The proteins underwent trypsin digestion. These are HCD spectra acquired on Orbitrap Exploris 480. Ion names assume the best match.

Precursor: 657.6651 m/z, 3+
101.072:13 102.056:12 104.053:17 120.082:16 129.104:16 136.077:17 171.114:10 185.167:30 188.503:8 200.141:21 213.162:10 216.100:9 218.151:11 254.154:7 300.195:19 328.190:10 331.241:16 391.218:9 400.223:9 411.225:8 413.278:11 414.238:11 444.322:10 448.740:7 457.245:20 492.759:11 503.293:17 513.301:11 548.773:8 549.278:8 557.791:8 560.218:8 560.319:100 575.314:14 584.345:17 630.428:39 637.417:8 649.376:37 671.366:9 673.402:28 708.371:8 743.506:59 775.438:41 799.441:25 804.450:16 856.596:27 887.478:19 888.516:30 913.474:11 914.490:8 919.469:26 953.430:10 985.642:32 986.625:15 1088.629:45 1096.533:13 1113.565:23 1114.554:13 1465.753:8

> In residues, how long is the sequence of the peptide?
Number of residues: 17.

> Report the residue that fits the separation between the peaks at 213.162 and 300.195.
The spacing of 87.033 matches serine (S), whose residue mass is 87.032.

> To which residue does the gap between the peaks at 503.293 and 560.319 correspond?
For a gap of 57.026, the match is glycine (G), with residue mass 57.021.

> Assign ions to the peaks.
{"immonium Q": 101.072, "immonium M": 104.053, "immonium F": 120.082, "immonium Y": 136.077, "a_2": 185.167, "b_2": 213.162, "b_3": 300.195, "y_4": 503.293, "y_10-H2O 2+": 557.791, "y_5": 560.319, "y_6": 673.402, "y_7": 804.450, "y_8": 919.469, "b_8": 953.430, "y_10-H2O": 1114.554}

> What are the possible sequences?
VISFDNYNVDMIGSQIR (99%)
Probably mixed in: LGDKVASQNAEILSVLLAK [z=3] - b_2 171.114, y_2 218.151, b_4 414.238, y_4 444.322, b_6 584.345, y_7 743.506, y_8 856.596, b_9 913.474, y_9 985.642, b_11 1113.565